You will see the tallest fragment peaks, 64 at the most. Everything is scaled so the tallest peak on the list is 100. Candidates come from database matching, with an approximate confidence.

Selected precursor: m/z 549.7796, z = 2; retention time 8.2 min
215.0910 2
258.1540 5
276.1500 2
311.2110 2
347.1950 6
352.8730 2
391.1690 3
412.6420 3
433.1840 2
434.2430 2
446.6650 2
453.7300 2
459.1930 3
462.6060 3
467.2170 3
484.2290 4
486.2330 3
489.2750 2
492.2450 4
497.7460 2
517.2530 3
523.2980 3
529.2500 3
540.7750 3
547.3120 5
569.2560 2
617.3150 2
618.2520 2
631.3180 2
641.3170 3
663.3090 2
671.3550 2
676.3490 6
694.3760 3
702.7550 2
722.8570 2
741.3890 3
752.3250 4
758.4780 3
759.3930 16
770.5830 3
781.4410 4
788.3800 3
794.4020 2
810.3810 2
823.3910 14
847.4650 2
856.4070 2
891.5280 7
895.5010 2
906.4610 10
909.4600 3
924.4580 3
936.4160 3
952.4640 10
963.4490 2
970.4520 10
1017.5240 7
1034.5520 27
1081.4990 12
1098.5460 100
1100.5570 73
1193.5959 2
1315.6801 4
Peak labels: 276.1500 (y(2) +EK), 347.1950 (y(3) +A), 547.3120 (y(5) +TV), 676.3490 (y(6) +E), 970.4520 (y(8) +FM[+15.9949]), 823.3910 (b(7)), 540.7750 (p-H2O++), 1098.5460 (p)
Peptide: KFM[+15.9949]ETVAEK (prob. 0.65)
Precursor neutral mass: 1097.545 Da

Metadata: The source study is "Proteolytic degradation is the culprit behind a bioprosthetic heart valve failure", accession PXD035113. The sample derives from Homo sapiens. Digestion was done with trypsin. The instrument was maXis.